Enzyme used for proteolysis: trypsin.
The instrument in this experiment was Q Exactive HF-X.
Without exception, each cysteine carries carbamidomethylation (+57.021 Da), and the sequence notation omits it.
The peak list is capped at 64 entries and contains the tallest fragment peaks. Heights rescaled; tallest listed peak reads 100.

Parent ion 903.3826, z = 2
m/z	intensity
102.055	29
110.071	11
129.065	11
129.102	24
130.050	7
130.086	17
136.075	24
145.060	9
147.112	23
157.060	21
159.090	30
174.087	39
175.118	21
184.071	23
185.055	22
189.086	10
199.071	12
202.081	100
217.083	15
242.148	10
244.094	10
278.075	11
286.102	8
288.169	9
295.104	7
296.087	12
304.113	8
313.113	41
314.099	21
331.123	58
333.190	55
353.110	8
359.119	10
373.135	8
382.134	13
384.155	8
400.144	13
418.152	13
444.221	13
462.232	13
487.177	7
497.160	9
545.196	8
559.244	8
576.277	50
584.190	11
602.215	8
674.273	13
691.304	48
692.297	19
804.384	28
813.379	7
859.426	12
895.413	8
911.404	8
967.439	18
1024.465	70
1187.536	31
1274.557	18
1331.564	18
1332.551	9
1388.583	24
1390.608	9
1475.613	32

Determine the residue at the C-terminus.
Residue: lysine (K).

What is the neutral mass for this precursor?
1804.751 Da, obtained as 2 × (m/z − 1.00728).

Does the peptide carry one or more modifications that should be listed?
No, none to report.

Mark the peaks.
147.112 [y1], 333.190 [y2], 462.232 [y3], 576.277 [y4], 691.304 [y5], 804.384 [y6], 967.439 [y7], 1024.465 [y8], 1187.536 [y9], 1274.557 [y10], 1331.564 [y11], 1388.583 [y12], 1475.613 [y13], 202.081 [b2], 331.123 [b3], 418.152 [b4], 129.102 [y1-H2O], 130.086 [y1-NH3], 444.221 [y3-H2O], 559.244 [y4-NH3], 674.273 [y5-NH3], 184.071 [b2-H2O], 185.055 [b2-NH3], 313.113 [b3-H2O], 314.099 [b3-NH3], 400.144 [b4-H2O], 174.087 [a2], 145.060 [internal SG], 189.086 [internal SE-CO], 199.071 [internal SE-H2O], 217.083 [internal SE], 286.102 [internal SES-H2O], 304.113 [internal SES], 359.119 [internal DNE], 384.155 [internal YGY], 545.196 [internal DNEW], 102.055 [immonium E], 136.075 [immonium Y], 159.090 [immonium W]

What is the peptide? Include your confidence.
NSESGGSYGYLDNEWK
Confidence: very strong, 99%
Not ruled out: none close